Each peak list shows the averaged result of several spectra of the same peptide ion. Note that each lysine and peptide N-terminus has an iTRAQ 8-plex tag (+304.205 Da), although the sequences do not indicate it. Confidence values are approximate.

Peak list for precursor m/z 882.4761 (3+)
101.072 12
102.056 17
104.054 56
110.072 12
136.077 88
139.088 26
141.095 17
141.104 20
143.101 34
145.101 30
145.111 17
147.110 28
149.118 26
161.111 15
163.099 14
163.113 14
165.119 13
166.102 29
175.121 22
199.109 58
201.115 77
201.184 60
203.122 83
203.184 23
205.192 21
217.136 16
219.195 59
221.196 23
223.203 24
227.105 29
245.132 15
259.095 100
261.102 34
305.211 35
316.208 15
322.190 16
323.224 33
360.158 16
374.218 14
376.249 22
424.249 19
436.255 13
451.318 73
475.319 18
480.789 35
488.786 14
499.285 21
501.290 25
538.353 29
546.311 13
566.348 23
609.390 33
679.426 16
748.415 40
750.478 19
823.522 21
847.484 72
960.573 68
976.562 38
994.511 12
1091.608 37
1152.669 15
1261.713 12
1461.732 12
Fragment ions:
mz,ion
451.318,y1 +K
566.348,y2 +D
679.426,y3 +L
976.562,y6 +PEA
488.786,y6^2+
376.249,b1 +A
475.319,b2 +V
748.415,b5 +SGE
847.484,b6 +V
960.573,b7 +L
1091.608,b8 +M
1261.713,b10 +LG
102.056,imm E
104.054,imm M
136.077,imm Y
305.211,intact tag
What it could be:
* AVSGEVLMLGYMNPEALDK [almost certain]
Mods: only the fixed ones | Chemical formula: C103[13C]14H193N27[15N]2O35S2 | Bond coverage: 11 of 18 | Protein's organism: Escherichia coli | Stretches of unproven order: S3-E5, L9-G10, Y11-N13, P14-A16

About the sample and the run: Sample: Escherichia coli. For these spectra the fragmentation method was HCD.